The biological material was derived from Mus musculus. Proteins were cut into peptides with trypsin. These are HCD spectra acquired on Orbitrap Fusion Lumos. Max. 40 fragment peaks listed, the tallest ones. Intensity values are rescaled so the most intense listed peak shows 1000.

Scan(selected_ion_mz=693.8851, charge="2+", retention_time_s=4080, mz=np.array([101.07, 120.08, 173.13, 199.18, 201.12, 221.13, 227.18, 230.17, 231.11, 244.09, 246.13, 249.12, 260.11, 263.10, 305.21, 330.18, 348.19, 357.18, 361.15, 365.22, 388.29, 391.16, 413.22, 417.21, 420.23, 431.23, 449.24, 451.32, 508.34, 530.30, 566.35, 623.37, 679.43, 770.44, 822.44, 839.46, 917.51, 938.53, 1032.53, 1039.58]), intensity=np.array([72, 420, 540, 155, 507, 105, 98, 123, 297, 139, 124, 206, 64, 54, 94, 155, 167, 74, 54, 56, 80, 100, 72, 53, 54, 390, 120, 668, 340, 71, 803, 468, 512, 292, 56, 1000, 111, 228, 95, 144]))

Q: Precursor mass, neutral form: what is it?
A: By the relation M = (m/z − 1.00728) × 2, M is 1385.756 Da.

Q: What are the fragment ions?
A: {"451.32": "y1 +K[TMTpro]", "566.35": "y2 +D", "679.43": "y3 +L", "839.46": "y4 +C[Carbamidomethyl]", "420.23": "y4++", "938.53": "y5 +V", "1039.58": "y6 +T", "201.12": "b2 +SI", "348.19": "b3 +F", "449.24": "b4 +T", "822.44": "y4-NH3", "330.18": "b3-H2O", "431.23": "b4-H2O", "530.30": "b5-H2O", "173.13": "a2", "221.13": "internal FT-CO", "231.11": "internal FT-H2O", "249.12": "internal FT", "260.11": "internal VC[Carbamidomethyl]", "361.15": "internal TVC[Carbamidomethyl]", "120.08": "imm F", "305.21": "intact tag"}

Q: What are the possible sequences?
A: SIFTVC[Carbamidomethyl]LDK[TMTpro] 99%

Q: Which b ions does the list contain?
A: b2, b3 and b4.